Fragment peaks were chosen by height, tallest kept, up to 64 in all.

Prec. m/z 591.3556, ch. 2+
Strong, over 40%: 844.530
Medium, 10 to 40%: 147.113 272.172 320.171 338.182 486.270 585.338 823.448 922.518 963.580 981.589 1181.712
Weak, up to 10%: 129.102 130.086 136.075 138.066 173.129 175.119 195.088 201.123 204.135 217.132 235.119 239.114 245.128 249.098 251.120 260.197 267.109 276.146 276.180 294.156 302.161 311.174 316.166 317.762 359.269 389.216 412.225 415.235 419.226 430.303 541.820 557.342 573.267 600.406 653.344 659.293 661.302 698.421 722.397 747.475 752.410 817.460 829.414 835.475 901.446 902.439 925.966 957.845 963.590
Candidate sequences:
#1 VTHPFAVAVLK | about even
#2 VTHPFAVAVIK | about even
Measured neutral mass: 1180.697 Da
Labelled peaks, assuming the first: y1-H2O at 129.102, y1-NH3 at 130.086, y1 at 147.113, a2 at 173.129, b2 at 201.123, int PF-CO at 217.132, int HP at 235.119, int TH at 239.114, int PF at 245.128, y2 at 260.197, int PFA at 316.166, b3-H2O at 320.171, b3 at 338.182, y3 at 359.269, int FAVA at 389.216, b8^2 at 412.225, int PFAV at 415.235, y4 at 430.303, int PFAVA at 486.270, y10^2 at 541.820, int PFAVAV at 585.338, y6 at 600.406, b6 at 653.344, y7 at 747.475, b7 at 752.410, b8 at 823.448, y8 at 844.530, b9 at 922.518, y9 at 981.589, prec at 1181.712

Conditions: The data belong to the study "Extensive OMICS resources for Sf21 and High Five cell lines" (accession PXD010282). The study's record names Spodoptera frugiperda and Trichoplusia ni. Protease: trypsin. Charge deconvolution was applied to those fragments whose charge was readable.